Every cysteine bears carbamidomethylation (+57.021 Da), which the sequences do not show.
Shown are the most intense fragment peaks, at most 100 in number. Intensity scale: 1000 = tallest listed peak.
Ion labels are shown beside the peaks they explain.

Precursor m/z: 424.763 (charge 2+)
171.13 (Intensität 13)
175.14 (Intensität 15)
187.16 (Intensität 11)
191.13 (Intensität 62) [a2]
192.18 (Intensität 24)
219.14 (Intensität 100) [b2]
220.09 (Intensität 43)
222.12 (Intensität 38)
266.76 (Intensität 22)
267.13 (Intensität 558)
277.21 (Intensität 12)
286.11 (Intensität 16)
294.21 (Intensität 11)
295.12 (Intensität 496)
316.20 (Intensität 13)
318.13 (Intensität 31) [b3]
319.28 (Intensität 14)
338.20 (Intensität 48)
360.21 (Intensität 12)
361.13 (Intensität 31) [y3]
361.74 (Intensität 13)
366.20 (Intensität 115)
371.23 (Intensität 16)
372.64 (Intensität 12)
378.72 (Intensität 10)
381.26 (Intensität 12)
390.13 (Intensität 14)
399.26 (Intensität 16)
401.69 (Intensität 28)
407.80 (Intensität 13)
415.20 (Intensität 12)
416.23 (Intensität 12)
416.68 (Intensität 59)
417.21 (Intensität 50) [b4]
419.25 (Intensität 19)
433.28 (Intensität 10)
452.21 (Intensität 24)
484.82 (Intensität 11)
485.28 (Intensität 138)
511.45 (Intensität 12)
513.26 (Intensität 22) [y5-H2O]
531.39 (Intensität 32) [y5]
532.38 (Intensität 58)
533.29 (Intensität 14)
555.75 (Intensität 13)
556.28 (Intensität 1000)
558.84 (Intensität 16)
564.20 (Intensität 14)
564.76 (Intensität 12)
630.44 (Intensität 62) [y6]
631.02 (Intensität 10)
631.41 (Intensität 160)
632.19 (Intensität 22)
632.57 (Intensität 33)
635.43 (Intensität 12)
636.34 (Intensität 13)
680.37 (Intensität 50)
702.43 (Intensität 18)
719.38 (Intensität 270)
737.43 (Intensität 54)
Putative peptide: FAVVATLK (high)
Modified residues: none; Calculated mass: 847.5167 Da; Share of listed intensity explained: 10%; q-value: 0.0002; Protein match: Proteasome alpha-type subunits domain-containing protein (AB1Y20_015316, A0AB34JZS9); Residues: 43-50; Taxon: Prymnesium parvum

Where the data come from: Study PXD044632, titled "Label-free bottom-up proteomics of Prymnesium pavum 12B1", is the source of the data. Source species: Prymnesium parvum. Experimental condition: strain: 12B1; material: lyophilized cell pellet; extract: tryptic peptides (urea/SDS lysate). Proteins were proteolysed with trypsin. Peptides were fragmented with CID and the spectra were recorded on Orbitrap Fusion. Low-resolution MS/MS; allow 0.5 m/z on fragment masses.